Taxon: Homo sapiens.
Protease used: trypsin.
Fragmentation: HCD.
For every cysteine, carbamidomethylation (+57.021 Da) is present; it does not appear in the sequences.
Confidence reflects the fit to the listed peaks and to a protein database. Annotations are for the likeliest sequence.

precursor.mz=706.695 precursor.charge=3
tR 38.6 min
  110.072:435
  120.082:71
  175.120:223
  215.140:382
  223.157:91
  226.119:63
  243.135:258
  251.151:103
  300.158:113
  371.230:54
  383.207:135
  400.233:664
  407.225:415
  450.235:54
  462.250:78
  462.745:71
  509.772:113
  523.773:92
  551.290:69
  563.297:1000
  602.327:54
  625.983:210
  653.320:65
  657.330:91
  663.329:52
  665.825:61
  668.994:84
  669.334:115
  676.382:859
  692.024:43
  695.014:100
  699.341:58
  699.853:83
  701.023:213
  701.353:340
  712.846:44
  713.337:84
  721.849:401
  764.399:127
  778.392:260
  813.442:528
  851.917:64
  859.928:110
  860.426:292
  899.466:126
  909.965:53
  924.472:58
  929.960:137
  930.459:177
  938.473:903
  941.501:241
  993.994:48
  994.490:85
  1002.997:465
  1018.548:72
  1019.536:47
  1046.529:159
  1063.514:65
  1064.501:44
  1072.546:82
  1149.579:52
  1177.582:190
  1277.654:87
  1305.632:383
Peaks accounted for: {"110.072": "imm(H)", "120.082": "imm(F)", "175.120": "y(1)", "215.140": "a(2)", "223.157": "int HL-CO", "226.119": "int PQ", "243.135": "b(2)", "251.151": "int HL", "300.158": "b(3)", "383.207": "y(3)-NH3", "400.233": "y(3)", "407.225": "y(6)²⁺", "450.235": "b(8)²⁺", "462.745": "y(7)-NH3²⁺", "523.773": "b(9)²⁺", "563.297": "y(4)", "625.983": "y(15)³⁺", "653.320": "b(11)²⁺", "665.825": "y(10)-NH3²⁺", "676.382": "y(5)", "701.023": "p-NH3³⁺", "701.353": "p-NH3³⁺ 13C", "712.846": "b(12)-H2O²⁺", "713.337": "b(12)-NH3²⁺", "721.849": "b(12)²⁺", "778.392": "b(13)²⁺", "813.442": "y(6)", "851.917": "y(13)-NH3²⁺", "859.928": "b(14)²⁺", "860.426": "y(13)²⁺", "899.466": "b(8)", "909.965": "y(14)²⁺", "924.472": "y(7)-NH3", "929.960": "y(15)-NH3²⁺", "930.459": "y(15)-NH3²⁺ 13C", "938.473": "y(15)²⁺", "941.501": "y(7)", "993.994": "y(16)-H2O²⁺", "994.490": "y(16)-NH3²⁺", "1002.997": "y(16)²⁺", "1046.529": "b(9)", "1072.546": "y(8)", "1149.579": "a(10)", "1177.582": "b(10)", "1305.632": "b(11)"}
Top candidate: LEGVSREQFMQHLYPQR, near certain, 99%
Formula: C93H144N28O27S; Protein match: tRNA wybutosine-synthesizing protein 5 (TYW5, A2RUC4); Position in protein: 11-27; Species: Homo sapiens; Neutral mass: 2117.063 Da